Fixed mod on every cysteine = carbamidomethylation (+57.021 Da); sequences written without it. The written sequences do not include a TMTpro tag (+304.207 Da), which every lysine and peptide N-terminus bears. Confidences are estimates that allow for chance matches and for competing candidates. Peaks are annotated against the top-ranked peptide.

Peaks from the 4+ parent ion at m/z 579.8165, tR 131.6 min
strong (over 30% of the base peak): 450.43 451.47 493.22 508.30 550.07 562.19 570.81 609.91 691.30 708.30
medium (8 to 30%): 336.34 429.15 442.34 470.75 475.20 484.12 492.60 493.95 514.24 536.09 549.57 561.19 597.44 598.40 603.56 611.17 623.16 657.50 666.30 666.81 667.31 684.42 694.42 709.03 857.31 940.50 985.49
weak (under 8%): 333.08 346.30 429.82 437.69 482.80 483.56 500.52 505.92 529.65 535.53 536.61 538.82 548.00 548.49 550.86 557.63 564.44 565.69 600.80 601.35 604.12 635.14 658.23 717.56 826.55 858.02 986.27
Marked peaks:
  336.34 y3(2+)
  442.34 y5(2+)
  508.30 y2
  550.07 b6(2+)
  609.91 y8(2+)
  666.30 y9(2+) or a3
  667.31 b8(2+)
  694.42 b3
  708.30 b9-H2O(2+)
  717.56 b9(2+)
  857.31 b4
  985.49 b5
Possible peptides:
  FELYQLFSTPDYGK: 0.99
Mods: only the fixed ones | Error: +1.5 ppm | Protein's organism: Mus musculus | Neutral mass: 2315.237 Da | Order taken from the database: F1-L3, F7-S8, P10-D11, G13-K14

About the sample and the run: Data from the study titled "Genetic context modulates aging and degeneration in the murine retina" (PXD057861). Taxon: Mus musculus. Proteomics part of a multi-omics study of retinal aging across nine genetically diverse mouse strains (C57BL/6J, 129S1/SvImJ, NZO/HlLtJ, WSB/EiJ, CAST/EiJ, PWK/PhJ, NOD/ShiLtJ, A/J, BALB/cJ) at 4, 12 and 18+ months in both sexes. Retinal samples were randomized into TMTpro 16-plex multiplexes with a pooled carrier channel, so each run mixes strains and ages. The enzyme used for digestion was trypsin. For these measurements the instrument was Orbitrap Eclipse and fragmentation was done by CID. Fragments were measured at unit resolution, so match them within 0.5 m/z.